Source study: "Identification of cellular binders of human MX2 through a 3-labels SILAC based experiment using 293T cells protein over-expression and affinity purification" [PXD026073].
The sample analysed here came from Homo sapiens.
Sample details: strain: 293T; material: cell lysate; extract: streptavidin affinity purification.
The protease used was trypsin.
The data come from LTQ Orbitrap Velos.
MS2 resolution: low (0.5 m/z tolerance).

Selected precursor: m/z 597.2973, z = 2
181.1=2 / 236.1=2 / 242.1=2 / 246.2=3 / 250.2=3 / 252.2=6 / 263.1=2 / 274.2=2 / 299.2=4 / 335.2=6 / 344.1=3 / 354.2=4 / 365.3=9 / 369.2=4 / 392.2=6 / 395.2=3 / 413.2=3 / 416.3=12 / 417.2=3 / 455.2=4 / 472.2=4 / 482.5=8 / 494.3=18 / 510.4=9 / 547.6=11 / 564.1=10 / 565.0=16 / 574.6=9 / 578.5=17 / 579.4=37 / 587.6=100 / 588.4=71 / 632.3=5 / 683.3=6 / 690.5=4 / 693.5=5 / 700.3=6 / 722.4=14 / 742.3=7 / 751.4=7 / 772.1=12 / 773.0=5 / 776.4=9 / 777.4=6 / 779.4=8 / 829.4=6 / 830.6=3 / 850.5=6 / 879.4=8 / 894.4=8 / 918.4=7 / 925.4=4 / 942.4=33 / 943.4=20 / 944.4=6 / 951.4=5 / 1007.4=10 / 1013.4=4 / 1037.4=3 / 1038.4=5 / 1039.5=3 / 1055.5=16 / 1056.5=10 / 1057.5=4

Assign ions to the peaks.
181.1 = y1+, 252.2 = y2+, 365.3 = y3+, 494.3 = y4+, 722.4 = y6+, 850.5 = y7+, 344.1 = b4+, 472.2 = b5+, 700.3 = b7+, 829.4 = b8+, 942.4 = b9+, 1013.4 = b10+, 455.2 = b5-NH3+, 683.3 = b7-NH3+, 925.4 = b9-NH3+, 943.4 = b9+ M+1

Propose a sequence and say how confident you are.
DGGNQEVEIAR(+6), probability 0.99

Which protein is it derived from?
cAMP-dependent protein kinase type II-alpha regulatory subunit (PRKAR2A, P13861), residues 319 to 329.

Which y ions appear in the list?
y1, y2, y3, y4, y6 and y7.

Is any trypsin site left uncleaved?
It has none.

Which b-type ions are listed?
b4, b5, b7, b8, b9 and b10.